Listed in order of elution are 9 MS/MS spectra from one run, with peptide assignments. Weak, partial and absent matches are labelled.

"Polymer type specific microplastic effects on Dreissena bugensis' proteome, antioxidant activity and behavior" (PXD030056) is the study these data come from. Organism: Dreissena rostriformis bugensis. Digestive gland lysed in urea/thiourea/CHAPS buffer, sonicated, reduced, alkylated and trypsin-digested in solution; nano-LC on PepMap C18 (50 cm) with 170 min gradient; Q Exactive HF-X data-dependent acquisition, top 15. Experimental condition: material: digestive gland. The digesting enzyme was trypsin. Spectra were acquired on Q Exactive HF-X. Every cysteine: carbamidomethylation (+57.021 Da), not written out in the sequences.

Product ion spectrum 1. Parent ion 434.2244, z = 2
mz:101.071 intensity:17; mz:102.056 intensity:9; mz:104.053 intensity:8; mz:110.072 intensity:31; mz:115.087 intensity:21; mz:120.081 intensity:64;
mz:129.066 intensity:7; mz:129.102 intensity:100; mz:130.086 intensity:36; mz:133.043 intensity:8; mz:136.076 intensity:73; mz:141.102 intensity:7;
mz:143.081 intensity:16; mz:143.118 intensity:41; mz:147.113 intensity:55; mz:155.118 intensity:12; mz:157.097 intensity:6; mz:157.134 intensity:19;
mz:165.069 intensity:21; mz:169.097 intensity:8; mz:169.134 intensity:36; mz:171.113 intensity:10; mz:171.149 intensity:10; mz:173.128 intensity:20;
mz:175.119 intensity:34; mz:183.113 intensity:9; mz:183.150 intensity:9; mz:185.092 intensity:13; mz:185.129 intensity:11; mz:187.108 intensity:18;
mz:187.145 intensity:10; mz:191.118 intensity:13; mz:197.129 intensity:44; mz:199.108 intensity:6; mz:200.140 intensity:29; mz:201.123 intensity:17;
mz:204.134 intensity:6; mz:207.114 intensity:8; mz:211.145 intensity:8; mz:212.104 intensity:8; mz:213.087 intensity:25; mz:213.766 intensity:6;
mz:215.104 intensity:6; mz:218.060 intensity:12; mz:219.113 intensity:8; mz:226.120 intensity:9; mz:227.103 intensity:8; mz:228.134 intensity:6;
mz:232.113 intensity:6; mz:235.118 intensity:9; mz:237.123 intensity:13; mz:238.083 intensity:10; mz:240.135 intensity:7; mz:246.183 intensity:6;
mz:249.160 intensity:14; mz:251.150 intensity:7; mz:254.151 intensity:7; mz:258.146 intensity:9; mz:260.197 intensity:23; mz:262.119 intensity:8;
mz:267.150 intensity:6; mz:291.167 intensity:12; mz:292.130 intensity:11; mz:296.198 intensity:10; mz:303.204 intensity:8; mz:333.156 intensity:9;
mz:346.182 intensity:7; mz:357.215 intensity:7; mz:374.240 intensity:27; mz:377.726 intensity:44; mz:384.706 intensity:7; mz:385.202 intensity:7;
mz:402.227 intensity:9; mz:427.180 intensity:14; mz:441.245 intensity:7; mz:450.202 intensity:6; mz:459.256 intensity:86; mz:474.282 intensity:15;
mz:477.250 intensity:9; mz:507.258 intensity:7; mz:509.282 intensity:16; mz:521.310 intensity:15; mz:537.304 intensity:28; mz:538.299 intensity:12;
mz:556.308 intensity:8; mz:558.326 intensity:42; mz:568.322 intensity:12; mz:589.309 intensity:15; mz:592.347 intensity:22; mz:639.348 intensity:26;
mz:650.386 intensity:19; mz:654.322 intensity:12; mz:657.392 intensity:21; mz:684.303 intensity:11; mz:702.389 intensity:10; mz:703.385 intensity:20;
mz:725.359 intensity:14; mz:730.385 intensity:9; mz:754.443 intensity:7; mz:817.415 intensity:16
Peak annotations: 147.113 (y1) | 260.197 (y2) | 507.258 (y4) | 654.322 (y5) | 725.359 (y6) | 143.081 (b2) | 129.102 (y1-H2O) | 130.086 (y1-NH3) | 115.087 (a2) | 120.081 (imm F) | 133.043 (imm C(cam))
Proposed sequence: AAAFCSLK
Match confidence: moderate, 80%

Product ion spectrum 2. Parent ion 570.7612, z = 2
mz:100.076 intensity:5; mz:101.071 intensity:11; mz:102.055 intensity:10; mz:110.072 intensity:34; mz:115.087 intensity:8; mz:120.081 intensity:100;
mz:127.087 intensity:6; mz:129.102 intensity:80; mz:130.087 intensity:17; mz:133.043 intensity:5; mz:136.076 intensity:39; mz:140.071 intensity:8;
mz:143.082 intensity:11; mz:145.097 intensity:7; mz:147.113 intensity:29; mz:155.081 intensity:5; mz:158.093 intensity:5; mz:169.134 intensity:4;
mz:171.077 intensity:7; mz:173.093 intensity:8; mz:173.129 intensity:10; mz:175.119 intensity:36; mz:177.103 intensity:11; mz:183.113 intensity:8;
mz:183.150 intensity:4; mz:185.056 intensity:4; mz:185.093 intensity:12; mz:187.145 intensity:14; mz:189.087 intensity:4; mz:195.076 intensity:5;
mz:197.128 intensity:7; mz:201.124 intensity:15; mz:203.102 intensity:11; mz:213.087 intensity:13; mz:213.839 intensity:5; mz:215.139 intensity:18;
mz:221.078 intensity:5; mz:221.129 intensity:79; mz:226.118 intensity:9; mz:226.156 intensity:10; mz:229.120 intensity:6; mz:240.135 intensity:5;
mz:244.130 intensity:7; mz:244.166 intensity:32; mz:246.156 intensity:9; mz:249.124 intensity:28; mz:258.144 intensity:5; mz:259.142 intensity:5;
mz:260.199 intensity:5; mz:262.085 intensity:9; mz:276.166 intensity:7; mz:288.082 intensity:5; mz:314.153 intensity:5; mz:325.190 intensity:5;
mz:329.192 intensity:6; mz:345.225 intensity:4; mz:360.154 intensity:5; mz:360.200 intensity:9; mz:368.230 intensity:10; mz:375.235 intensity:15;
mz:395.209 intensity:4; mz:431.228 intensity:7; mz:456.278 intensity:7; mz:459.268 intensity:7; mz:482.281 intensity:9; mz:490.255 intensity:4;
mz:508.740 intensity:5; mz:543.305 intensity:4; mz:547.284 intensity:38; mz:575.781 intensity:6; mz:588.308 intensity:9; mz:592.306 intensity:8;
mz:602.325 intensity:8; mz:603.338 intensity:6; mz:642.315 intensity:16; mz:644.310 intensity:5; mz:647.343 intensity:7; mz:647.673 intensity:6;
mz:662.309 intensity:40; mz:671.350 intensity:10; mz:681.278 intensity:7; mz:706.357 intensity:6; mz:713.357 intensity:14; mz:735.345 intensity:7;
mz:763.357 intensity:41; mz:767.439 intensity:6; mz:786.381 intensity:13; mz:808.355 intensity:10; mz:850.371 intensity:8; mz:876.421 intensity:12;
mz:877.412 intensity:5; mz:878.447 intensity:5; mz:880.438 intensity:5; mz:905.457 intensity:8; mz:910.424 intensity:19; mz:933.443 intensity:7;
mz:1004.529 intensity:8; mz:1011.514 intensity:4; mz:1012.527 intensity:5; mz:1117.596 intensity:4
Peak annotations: 175.119 (y1) | 276.166 (y2) | 375.235 (y3) | 547.284 (y5) | 662.309 (y6) | 763.357 (y7) | 910.424 (y8) | 158.093 (y1-NH3) | 259.142 (y2-NH3) | 213.087 (b2-H2O) | 360.154 (b3-H2O) | 102.055 (a1) | 203.102 (a2) | 288.082 (int. DGD) | 120.081 (imm F)
Proposed sequence: ETFTDGDVTR
Match confidence: very strong, 99%

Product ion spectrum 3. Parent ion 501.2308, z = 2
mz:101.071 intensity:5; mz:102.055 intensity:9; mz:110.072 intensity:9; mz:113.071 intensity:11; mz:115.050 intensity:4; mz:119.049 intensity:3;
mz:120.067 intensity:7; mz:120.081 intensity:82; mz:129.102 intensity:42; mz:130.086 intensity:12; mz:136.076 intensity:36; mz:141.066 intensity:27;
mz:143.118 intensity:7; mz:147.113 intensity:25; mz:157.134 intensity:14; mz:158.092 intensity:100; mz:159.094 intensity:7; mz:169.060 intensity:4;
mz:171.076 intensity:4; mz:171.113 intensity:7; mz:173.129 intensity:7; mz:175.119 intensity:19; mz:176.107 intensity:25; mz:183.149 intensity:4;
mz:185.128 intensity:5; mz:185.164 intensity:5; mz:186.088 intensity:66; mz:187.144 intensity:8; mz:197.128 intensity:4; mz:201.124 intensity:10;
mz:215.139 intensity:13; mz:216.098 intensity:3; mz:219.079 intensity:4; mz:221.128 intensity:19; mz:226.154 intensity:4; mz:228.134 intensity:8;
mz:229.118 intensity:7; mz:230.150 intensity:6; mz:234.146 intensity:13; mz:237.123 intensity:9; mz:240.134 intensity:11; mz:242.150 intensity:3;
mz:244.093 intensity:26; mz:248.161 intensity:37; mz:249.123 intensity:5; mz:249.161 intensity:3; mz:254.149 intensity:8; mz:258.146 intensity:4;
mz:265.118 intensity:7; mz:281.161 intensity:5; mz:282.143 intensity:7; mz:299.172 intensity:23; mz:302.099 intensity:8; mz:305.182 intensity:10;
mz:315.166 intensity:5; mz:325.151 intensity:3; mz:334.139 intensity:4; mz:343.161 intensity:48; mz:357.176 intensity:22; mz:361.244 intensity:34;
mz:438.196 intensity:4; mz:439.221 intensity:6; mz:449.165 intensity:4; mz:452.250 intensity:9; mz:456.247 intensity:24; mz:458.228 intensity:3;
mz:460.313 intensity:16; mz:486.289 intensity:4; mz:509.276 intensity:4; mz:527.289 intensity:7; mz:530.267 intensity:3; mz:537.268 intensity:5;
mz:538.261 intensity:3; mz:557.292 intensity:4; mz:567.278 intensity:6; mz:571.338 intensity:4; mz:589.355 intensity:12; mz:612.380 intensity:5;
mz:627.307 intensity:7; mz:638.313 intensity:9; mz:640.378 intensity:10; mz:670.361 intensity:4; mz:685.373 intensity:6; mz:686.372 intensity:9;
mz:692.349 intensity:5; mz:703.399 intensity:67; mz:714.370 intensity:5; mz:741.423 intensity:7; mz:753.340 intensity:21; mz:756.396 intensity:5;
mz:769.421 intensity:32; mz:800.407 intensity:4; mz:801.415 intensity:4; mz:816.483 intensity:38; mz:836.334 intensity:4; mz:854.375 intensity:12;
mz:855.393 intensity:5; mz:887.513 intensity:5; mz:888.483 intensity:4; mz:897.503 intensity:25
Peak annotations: 147.113 (y1) | 234.146 (y2) | 305.182 (y3) | 452.250 (y4) | 567.278 (y5) | 638.313 (y6) | 753.340 (y7) | 249.123 (b2) | 129.102 (y1-H2O) | 130.086 (y1-NH3) | 221.128 (a2) | 120.081 (imm F)
Proposed sequence: FTDADFASK
Match confidence: very strong, 99%

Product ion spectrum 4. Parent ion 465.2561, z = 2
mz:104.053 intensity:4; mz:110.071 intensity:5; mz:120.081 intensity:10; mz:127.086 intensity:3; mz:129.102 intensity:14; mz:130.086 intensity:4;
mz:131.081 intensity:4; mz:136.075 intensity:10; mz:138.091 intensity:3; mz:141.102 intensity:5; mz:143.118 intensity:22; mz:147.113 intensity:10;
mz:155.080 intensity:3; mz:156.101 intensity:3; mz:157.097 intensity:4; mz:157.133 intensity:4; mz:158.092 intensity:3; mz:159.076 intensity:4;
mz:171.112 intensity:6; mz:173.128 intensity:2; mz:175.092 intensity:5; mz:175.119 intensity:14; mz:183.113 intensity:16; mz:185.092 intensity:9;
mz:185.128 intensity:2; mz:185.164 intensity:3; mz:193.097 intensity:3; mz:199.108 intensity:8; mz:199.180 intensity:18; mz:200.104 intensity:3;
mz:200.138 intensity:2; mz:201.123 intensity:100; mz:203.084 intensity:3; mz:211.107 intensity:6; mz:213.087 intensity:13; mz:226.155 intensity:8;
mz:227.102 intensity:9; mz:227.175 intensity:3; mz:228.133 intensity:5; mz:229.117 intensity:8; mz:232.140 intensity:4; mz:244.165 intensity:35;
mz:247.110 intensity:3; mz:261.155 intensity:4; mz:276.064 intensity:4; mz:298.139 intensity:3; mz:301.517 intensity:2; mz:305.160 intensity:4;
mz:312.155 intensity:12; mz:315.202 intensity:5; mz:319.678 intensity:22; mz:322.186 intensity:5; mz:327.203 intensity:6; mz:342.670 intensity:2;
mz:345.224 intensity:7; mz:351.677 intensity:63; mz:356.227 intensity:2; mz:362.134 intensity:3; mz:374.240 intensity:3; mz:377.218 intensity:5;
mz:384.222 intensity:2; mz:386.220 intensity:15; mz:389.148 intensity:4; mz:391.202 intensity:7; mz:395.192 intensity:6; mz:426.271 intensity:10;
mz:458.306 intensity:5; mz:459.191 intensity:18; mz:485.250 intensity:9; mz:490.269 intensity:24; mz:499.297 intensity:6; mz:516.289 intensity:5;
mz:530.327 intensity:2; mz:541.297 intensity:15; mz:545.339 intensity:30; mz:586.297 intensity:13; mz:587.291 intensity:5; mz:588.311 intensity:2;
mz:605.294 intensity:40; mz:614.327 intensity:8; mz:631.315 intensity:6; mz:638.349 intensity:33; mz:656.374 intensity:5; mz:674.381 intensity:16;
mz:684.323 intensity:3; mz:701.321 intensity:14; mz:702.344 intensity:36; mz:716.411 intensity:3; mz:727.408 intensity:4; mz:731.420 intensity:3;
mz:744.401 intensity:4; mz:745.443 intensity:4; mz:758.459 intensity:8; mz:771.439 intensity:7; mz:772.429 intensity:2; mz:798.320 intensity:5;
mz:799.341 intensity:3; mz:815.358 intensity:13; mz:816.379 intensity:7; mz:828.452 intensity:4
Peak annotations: 175.119 (y1) | 232.140 (y2) | 345.224 (y3) | 458.306 (y4) | 545.339 (y5) | 674.381 (y6) | 771.439 (y7) | 386.220 (y7++) | 828.452 (y8) | 159.076 (b2) | 158.092 (y1-NH3) | 656.374 (y6-H2O) | 377.218 (y7-H2O++) | 131.081 (a2) | 228.133 (a3)
Proposed sequence: TGPESIIGR
Match confidence: strong, 90%

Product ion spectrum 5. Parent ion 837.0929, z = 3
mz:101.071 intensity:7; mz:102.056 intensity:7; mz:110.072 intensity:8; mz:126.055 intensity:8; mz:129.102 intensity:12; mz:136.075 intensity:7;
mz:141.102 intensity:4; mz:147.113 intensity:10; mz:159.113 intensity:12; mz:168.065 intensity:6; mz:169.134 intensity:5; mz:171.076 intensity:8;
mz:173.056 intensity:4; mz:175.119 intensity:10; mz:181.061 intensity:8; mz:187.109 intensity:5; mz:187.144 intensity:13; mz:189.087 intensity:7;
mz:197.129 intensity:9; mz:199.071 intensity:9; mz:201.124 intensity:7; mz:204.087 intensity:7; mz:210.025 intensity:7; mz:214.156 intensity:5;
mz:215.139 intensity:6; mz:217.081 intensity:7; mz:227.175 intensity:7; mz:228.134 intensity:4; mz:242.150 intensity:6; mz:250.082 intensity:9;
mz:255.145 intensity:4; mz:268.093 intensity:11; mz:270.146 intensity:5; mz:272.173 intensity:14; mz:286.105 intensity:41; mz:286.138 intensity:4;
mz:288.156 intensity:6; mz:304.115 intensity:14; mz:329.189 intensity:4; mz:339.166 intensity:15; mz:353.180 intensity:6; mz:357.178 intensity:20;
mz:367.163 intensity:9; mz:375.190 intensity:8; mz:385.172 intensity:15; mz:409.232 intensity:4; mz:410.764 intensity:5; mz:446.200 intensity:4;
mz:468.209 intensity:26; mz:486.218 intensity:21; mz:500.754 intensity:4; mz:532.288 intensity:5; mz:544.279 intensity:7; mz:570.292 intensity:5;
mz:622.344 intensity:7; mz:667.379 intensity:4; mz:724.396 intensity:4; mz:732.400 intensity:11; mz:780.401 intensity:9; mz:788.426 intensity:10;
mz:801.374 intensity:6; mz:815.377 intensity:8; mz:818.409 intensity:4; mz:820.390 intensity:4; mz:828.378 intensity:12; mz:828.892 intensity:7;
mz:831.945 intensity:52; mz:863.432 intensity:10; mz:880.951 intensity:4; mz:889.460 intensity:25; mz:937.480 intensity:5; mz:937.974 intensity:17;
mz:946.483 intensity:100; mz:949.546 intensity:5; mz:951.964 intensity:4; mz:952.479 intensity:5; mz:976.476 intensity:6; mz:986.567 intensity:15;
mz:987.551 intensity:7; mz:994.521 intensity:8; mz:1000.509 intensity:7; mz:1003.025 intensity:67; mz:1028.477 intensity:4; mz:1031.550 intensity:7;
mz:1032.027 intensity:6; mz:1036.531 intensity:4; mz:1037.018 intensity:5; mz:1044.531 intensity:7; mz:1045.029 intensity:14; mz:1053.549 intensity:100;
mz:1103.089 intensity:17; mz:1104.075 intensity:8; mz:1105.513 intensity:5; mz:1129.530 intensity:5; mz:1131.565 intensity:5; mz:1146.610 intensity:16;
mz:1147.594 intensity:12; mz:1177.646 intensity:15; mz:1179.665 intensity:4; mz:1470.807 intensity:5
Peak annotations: 175.119 (y1) | 272.173 (y2) | 409.232 (y3) | 622.344 (y5) | 949.546 (y8) | 1177.646 (y10) | 667.379 (y11++) | 724.396 (y12++) | 788.426 (y13++) | 831.945 (y14++) | 889.460 (y15++) | 946.483 (y16++) | 1003.025 (y17++) | 1053.549 (y18++) | 1103.089 (y19++) | 1146.610 (y20++) | 217.081 (b2) | 304.115 (b3) | 255.145 (y2-NH3) | 532.288 (y9-NH3++) | 880.951 (y15-NH3++) | 937.480 (y16-H2O++) | 937.974 (y16-NH3++) | 994.521 (y17-NH3++) | 1044.531 (y18-H2O++) | 1045.029 (y18-NH3++) | 199.071 (b2-H2O) | 286.105 (b3-H2O) | 385.172 (b4-H2O) | 486.218 (b5-H2O) | 828.378 (b8-H2O) | 102.056 (a1) | 189.087 (a2) | 159.113 (int. SV-CO) | 187.109 (int. SV) | 187.144 (int. TI-CO) | 197.129 (int. TI-H2O) | 201.124 (int. VT) | 215.139 (int. TI) | 228.134 (int. IN) | 270.146 (int. SVT-H2O) | 288.156 (int. SVT) | 375.190 (int. SSVT) | 101.071 (imm Q) | 110.072 (imm H)
Proposed sequence: ESSVTINDSQNRPMITINVHPR isolated at M+1
Match confidence: very strong, 99%

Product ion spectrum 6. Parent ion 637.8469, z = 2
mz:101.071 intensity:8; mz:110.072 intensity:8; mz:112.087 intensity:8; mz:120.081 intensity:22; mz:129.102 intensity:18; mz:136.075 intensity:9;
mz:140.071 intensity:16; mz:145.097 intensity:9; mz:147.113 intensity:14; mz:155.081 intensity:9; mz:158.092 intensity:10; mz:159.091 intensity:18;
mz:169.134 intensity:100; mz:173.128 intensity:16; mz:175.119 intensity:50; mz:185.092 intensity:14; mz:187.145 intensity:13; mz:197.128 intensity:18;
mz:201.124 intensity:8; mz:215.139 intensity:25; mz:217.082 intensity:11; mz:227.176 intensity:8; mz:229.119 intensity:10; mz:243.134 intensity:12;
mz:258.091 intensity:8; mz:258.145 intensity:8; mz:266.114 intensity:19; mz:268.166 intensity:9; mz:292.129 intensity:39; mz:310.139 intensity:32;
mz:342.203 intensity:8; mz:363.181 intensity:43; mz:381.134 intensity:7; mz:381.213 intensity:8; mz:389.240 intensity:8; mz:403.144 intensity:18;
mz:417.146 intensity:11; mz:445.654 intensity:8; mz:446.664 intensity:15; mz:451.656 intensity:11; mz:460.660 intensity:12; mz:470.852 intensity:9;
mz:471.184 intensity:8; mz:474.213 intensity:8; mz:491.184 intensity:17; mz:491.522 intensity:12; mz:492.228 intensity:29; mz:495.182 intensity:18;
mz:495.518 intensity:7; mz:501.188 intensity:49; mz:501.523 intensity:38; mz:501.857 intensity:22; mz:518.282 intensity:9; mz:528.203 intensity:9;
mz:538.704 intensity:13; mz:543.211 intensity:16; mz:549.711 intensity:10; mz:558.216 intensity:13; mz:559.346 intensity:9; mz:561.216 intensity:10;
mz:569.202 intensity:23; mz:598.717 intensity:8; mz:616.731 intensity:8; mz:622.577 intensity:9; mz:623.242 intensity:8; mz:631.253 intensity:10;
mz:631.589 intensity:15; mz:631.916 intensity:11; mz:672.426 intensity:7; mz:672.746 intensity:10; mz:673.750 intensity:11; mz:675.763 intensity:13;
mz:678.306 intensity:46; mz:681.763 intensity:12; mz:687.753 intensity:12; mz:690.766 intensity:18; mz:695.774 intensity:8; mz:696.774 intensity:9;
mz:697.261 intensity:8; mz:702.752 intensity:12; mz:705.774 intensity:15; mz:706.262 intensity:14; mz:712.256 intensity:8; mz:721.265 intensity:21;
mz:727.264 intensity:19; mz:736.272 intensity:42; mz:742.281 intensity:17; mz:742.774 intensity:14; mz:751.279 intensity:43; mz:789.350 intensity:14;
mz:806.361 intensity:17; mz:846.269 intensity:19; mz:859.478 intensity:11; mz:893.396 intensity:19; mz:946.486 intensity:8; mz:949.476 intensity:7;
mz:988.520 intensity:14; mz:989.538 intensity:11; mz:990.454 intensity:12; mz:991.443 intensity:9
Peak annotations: 147.113 (y1) | 389.240 (y3) | 518.282 (y4) | 859.478 (y7) | 988.520 (y8) | 129.102 (y1-H2O) | 258.145 (y2-H2O) | 155.081 (b2-H2O) | 268.166 (b3-H2O) | 145.097 (a2)
Proposed sequence: ATIEELVELEK isolated at M+1
Match confidence: moderate, 75%

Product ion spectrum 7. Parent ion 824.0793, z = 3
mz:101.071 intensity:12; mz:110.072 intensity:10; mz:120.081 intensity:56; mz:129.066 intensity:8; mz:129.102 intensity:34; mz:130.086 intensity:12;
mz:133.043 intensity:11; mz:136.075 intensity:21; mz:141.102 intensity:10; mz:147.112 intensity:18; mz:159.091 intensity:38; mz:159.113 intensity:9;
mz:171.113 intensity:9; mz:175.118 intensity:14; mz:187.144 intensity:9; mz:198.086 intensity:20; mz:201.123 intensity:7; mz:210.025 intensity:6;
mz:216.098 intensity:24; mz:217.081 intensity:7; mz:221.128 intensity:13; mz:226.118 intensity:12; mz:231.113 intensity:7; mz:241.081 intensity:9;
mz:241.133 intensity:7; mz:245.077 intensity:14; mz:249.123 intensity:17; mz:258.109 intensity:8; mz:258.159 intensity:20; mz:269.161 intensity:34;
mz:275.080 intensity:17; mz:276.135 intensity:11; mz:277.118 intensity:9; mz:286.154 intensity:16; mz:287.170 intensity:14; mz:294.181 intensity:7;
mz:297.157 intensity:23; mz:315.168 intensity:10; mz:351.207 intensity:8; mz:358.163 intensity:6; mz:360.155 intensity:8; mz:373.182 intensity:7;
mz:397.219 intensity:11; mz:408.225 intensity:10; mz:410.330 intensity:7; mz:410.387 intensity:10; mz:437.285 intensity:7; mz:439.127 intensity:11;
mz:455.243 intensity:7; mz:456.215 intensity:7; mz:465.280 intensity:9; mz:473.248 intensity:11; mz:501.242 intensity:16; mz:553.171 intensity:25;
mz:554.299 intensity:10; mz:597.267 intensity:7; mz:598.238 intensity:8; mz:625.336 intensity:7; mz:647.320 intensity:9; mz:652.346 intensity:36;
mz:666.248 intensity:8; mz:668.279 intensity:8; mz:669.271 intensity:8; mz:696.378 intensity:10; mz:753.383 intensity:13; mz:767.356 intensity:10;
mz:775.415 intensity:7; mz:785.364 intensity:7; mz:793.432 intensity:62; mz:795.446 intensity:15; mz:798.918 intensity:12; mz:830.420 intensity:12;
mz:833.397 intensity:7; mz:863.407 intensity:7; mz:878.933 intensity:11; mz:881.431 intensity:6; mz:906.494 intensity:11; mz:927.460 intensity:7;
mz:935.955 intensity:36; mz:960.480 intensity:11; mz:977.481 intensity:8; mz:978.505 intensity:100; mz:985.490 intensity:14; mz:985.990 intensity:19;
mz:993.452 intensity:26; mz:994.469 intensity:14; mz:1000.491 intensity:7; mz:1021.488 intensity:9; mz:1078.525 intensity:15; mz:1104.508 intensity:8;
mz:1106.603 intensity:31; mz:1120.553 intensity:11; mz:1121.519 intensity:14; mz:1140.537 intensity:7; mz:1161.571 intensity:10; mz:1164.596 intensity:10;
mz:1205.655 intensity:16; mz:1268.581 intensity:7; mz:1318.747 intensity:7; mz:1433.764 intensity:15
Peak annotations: 147.112 (y1) | 294.181 (y2) | 351.207 (y3) | 408.225 (y4) | 652.346 (y6) | 753.383 (y7) | 978.505 (y9) | 1106.603 (y10) | 1205.655 (y11) | 1318.747 (y12) | 1433.764 (y13) | 798.918 (y14++) | 878.933 (y15++) | 935.955 (y16++) | 985.490 (y17++) | 1078.525 (y18++) | 129.066 (b2) | 216.098 (b3) | 315.168 (b4) | 501.242 (b5) | 129.102 (y1-H2O) | 130.086 (y1-NH3) | 960.480 (y9-H2O) | 927.460 (y16-NH3++) | 198.086 (b3-H2O) | 297.157 (b4-H2O) | 101.071 (a2) | 287.170 (a4) | 473.248 (a5) | 226.118 (int. PQ) | 258.159 (int. VW-CO) | 275.080 (int. NC) | 286.154 (int. VW) | 439.127 (int. CYD) | 553.171 (int. NCYD) | 120.081 (imm F) | 133.043 (imm C(cam)) | 136.075 (imm Y) | 159.091 (imm W) | 985.990 (y17++ isotope)
Proposed sequence: AGSVWVNCYDIVKPQTPFGGFK
Match confidence: very strong, 99%

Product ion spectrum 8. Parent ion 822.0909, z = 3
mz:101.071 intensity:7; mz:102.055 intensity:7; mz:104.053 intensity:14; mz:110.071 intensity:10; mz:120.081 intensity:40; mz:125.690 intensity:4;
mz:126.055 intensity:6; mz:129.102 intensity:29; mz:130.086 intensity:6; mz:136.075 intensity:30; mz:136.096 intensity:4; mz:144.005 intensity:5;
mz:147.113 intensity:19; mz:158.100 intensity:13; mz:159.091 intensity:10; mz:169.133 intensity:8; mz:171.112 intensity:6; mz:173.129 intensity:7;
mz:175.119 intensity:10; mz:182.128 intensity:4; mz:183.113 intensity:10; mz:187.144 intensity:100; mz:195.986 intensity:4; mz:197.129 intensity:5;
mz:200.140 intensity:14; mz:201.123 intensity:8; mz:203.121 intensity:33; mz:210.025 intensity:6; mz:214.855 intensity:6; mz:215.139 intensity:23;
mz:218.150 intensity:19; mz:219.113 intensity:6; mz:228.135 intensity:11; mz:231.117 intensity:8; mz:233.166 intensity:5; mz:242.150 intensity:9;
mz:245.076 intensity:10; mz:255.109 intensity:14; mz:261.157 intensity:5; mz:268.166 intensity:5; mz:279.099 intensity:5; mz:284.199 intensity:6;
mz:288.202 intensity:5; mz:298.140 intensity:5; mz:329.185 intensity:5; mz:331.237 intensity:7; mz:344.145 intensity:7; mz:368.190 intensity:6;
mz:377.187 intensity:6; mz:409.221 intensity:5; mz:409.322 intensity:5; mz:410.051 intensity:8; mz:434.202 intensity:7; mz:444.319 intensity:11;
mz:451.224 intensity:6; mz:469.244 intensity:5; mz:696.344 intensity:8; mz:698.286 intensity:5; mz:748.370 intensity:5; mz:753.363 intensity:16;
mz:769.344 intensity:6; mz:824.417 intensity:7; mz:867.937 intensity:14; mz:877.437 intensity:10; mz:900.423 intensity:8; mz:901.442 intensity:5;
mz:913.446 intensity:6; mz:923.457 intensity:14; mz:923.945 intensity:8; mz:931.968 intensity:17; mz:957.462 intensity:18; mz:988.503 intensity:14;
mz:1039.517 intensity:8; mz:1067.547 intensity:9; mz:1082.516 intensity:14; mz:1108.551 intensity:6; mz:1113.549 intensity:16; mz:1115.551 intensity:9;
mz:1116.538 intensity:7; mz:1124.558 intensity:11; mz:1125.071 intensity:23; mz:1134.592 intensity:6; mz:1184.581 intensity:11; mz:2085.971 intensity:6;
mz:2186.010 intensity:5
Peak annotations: 147.113 (y1) | 218.150 (y2) | 331.237 (y3) | 444.319 (y4) | 824.417 (y14++) | 867.937 (y15++) | 931.968 (y16++) | 988.503 (y17++) | 1067.547 (y19++) | 1124.558 (y20++) | 215.139 (b2) | 329.185 (b3) | 129.102 (y1-H2O) | 130.086 (y1-NH3) | 200.140 (y2-H2O) | 201.123 (y2-NH3) | 923.457 (y16-NH3++) | 1115.551 (y20-H2O++) | 197.129 (b2-H2O) | 368.190 (b4-H2O) | 469.244 (b5-H2O) | 187.144 (a2) | 101.071 (imm Q) | 102.055 (imm E)
Proposed sequence: TINGTIQSTLNSLERDCDLIAK isolated at M+2
Match confidence: strong, 90%

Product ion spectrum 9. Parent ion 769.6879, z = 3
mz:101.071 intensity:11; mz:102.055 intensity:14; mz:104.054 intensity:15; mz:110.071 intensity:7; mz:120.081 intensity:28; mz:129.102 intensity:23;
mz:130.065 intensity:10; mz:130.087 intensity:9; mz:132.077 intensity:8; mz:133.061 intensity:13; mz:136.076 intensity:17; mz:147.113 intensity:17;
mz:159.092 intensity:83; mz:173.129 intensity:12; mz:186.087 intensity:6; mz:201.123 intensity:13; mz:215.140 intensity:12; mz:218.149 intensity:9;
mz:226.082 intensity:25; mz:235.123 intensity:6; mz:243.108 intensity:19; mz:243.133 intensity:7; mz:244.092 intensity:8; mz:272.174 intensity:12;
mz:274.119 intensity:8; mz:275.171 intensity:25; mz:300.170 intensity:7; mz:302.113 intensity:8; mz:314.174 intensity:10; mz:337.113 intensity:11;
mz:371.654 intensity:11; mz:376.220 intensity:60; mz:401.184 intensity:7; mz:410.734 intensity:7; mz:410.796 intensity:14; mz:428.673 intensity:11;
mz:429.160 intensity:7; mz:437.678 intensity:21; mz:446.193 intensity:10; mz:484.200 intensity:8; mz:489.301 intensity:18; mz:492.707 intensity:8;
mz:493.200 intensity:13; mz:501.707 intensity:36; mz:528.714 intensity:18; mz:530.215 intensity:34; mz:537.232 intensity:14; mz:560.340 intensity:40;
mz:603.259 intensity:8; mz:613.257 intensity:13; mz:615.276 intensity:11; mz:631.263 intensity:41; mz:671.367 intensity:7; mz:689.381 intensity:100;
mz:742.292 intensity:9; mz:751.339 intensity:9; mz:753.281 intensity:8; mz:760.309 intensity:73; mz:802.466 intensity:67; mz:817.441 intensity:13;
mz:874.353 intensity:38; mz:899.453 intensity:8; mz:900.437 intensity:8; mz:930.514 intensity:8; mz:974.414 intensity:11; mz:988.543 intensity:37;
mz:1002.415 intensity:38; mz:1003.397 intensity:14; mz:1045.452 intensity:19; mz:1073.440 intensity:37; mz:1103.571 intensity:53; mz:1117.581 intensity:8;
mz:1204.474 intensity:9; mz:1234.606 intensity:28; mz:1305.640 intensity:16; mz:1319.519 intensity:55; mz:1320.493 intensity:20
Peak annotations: 147.113 (y1) | 218.149 (y2) | 275.171 (y3) | 376.220 (y4) | 489.301 (y5) | 560.340 (y6) | 689.381 (y7) | 802.466 (y8) | 988.543 (y9) | 1103.571 (y10) | 615.276 (b5) | 1319.519 (b11) | 1045.452 (b18++) | 129.102 (y1-H2O) | 130.087 (y1-NH3) | 201.123 (y2-NH3) | 671.367 (y7-H2O) | 215.140 (int. IT) | 226.082 (int. EN-H2O) | 243.108 (int. NQ) | 243.133 (int. IE) | 244.092 (int. EN) | 272.174 (int. WI-CO) | 274.119 (int. DW-CO) | 300.170 (int. WI) | 302.113 (int. DW) | 101.071 (imm Q) | 102.055 (imm E) | 104.054 (imm M) | 159.092 (imm W)
Proposed sequence: RDP[+15.9949]ETENQAM[+15.9949]DWIEAITGAK
Match confidence: moderate, 70%